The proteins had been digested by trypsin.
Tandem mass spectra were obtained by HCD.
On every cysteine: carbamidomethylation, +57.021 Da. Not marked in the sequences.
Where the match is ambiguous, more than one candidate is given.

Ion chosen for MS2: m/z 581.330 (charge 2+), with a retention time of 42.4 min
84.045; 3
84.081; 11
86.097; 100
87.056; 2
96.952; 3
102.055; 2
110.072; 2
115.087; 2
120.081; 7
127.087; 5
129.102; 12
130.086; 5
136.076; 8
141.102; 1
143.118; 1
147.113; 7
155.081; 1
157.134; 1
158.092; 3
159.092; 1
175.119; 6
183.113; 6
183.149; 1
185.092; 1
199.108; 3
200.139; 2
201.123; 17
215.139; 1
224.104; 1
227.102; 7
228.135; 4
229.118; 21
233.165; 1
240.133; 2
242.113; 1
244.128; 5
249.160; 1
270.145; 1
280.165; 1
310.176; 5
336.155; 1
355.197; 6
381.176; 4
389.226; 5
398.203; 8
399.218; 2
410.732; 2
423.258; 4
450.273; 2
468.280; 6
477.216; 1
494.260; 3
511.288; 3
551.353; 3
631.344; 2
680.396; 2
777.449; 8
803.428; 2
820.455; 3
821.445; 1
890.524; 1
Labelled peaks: no ion series assigned
Candidates: no confident match
Precursor neutral mass: 1160.645 Da